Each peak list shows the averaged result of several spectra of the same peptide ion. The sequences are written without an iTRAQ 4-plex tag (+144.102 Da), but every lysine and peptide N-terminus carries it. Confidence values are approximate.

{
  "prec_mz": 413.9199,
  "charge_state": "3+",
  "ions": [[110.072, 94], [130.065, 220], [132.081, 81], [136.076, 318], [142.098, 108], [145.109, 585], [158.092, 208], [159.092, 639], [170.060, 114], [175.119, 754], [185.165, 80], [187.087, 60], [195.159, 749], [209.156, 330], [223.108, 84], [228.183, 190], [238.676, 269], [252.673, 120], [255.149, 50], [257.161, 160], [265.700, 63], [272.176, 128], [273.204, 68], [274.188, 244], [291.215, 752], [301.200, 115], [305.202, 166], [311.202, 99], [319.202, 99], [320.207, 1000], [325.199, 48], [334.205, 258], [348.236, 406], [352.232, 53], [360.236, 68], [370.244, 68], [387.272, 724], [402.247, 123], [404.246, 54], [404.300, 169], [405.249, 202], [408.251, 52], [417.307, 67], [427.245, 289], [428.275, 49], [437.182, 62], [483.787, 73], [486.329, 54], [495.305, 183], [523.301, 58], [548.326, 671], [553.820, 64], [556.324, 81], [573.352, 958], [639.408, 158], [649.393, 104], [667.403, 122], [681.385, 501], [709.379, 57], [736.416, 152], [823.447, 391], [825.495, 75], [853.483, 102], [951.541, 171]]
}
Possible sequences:
1. KSYWIVR, probability 0.99
PTMs: only the fixed ones
Chemical formula: C54[13C]6H94N14[15N]2O12
Monoisotopic mass: 1238.7379 Da
Bonds covered: 6 of 6
Protein match: Serine-repeat antigen protein 5 (SERA5, Q9TY95)
Residues: 780-786
Ions assigned: 573.352 = y4 | 175.119 = y1 | 387.272 = y3 | 159.092 = immonium W | 145.109 = tag ion | 823.447 = y6 | 209.156 = b1^2 | 136.076 = immonium Y | 427.245 = b4^2 | 334.205 = b3^2 | 274.188 = y2 | 158.092 = y1-17 | 257.161 = y2-17 | 639.408 = a3 | 736.416 = y5 | 667.403 = b3 | 252.673 = b2^2 | 649.393 = b3-18 | 853.483 = b4 | 556.324 = y4-17 | 825.495 = a4 | 483.787 = b5^2 | 370.244 = y3-17 | 417.307 = b1 | 437.182 = int(SYW) | 486.329 = b2-18 | 325.199 = b3-18^2

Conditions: Source organism: Plasmodium falciparum. Method used for fragmentation: HCD.